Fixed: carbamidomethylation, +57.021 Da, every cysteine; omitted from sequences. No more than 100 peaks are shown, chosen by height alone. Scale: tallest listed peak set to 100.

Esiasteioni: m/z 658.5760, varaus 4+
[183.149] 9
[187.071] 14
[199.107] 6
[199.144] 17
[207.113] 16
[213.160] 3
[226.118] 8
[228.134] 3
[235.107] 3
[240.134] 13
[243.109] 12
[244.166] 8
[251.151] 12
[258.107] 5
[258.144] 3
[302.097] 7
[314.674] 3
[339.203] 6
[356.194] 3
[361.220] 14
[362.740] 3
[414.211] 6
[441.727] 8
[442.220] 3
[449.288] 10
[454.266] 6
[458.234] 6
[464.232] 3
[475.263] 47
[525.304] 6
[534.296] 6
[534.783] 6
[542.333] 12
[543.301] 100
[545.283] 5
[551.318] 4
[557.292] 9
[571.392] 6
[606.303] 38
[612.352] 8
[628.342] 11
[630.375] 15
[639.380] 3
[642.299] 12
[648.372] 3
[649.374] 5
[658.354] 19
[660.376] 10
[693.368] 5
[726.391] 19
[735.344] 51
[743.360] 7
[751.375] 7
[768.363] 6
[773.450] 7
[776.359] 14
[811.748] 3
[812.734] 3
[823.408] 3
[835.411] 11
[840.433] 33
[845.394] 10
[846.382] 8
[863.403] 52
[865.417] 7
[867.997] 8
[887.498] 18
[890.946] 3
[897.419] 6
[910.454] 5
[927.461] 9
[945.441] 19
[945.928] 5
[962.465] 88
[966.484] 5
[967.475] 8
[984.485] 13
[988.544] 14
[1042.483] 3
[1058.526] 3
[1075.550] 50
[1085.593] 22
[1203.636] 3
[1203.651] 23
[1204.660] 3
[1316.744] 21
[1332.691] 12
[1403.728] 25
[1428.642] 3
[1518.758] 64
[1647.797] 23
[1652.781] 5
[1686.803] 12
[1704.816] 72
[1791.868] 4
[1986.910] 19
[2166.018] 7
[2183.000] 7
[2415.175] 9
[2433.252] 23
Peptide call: VVIHYNNSGEDAEKIVQEMNSVR
ID confidence: very high
Lower-ranked matches: none in contention
Mods: none; Molecular formula: C111H179N33O39S; Monoisotopic mass: 2630.2759 Da; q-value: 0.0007; Organism: Nematostella vectensis; Precursor neutral mass: 2630.275 Da; Stretches of unproven order: I3-H4, S21-R23
Peak labels: int. GE 187.071, b2 199.144, int. VI 213.160, int. VQ 228.134, int. EK-H2O 240.134, int. IH 251.151, int. QE 258.107, int. EK 258.144, int. GED 302.097, y3 361.220, int. IHY 414.211, b4 449.288, y4-NH3 458.234, b8²⁺ 464.232, y4 475.263, y5 606.303, b5 612.352, y12-H2O²⁺ 693.368, b6 726.391, y6 735.344, y13-NH3²⁺ 751.375, b7-NH3 823.408, b15²⁺ 835.411, b7 840.433, y7-H2O 845.394, y7-NH3 846.382, y7 863.403, b8 927.461, y8-NH3 945.441, y8 962.465, b9-H2O 966.484, b9 984.485, y9-NH3 1058.526, y9 1075.550, y10 1203.651, y10 iso1 1204.660, y11 1332.691, y12 1403.728, b13 1428.642, y13 1518.758, y14 1647.797, b15-NH3 1652.781, y15-H2O 1686.803, y15 1704.816, y16 1791.868, y19 2183.000

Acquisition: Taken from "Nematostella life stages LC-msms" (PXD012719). Biological source: Nematostella vectensis. Proteins were subjected to digestion with trypsin. Instrument | Q Exactive. These are deconvoluted peaks, so an ion of higher charge, the precursor included, can appear at its 1+ m/z.